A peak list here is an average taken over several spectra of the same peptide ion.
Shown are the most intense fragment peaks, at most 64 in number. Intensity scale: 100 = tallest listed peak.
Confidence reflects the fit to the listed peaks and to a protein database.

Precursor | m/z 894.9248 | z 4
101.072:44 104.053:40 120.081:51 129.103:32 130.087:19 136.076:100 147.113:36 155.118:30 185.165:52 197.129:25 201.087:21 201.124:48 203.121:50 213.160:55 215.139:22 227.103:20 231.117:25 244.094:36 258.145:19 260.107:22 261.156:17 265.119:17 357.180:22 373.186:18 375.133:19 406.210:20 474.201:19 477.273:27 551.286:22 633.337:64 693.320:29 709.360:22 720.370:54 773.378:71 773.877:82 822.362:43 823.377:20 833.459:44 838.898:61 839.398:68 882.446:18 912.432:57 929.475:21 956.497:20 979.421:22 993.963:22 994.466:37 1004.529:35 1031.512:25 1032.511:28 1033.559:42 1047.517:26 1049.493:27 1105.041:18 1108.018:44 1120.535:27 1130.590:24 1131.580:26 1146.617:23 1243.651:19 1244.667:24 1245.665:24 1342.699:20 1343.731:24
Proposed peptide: LESRPIHGNPWEEMFYLDIQAN[+0.9840]LESAEMQK
Probability: 65%
Next best: LESRPIHGNPWEEMFYLDIQ[+0.9840]ANLESAEMQK, probability 25%
Protein match: Bifunctional chorismate mutase/prephenate dehydratase (pheA, P0A9J8)
Annotated peaks (top candidate):
* 101.072 = Imm-Q
* 104.053 = Imm-M
* 120.081 = Imm-F
* 129.103 = y1-H2O
* 130.087 = y1-NH3
* 136.076 = Imm-Y
* 147.113 = y1
* 215.139 = a2
* 258.145 = y2-NH3
* 357.180 = int. DIQ
* 373.186 = int. ESR
* 406.210 = y3
* 693.320 = y6
* 773.378 = b13^2
* 773.877 = b13^2+i
* 822.362 = y7
* 823.377 = y7+i
* 833.459 = b7
* 838.898 = b14^2
* 839.398 = b14^2+i
* 912.432 = b15^2
* 993.963 = b16^2
* 994.466 = b16^2+i
* 1004.529 = b9
* 1108.018 = b18^2

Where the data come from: Organism: Escherichia coli. Which fragmentation method? HCD.